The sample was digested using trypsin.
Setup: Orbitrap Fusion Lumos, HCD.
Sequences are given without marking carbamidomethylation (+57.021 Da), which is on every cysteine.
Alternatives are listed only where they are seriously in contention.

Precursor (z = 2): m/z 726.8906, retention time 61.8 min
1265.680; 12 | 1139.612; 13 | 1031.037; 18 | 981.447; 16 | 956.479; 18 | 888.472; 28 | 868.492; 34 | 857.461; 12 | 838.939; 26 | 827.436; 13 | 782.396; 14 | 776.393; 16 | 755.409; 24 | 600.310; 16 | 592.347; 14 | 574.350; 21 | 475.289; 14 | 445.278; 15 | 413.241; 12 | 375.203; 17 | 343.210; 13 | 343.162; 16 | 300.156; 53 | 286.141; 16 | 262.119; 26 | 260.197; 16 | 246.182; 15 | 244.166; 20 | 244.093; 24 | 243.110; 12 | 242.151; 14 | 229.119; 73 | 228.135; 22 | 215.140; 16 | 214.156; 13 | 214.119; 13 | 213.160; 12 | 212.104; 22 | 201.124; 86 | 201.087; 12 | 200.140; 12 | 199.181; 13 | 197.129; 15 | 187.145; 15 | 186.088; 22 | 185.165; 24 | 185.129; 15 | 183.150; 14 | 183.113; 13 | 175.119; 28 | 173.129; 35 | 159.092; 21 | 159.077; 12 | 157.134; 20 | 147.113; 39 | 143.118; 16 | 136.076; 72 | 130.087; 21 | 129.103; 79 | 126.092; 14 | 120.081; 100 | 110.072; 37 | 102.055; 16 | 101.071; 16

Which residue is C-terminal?
K, that is, lysine.

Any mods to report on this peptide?
No, none.

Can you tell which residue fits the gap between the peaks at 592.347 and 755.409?
The gap is 163.062, which matches tyrosine (Y), residue mass 163.063.

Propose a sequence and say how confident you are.
VEDQILYFGQLK (99%)

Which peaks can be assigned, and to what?
147.113 [y1] | 260.197 [y2] | 445.278 [y4] | 592.347 [y5] | 755.409 [y6] | 868.492 [y7] | 229.119 [b2] | 129.103 [y1-H2O] | 130.087 [y1-NH3] | 201.124 [a2] | 101.071 [imm(Q)] | 102.055 [imm(E)] | 120.081 [imm(F)] | 136.076 [imm(Y)]

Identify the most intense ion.
The signal at m/z 120.081 is annotated imm(F): the immonium ion of phenylalanine.

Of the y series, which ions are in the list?
y1, y2, y4, y5, y6 and y7.

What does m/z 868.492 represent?
The annotation at m/z 868.492 is y7, which stands for the last 7 residues (LYFGQLK), charge 1+.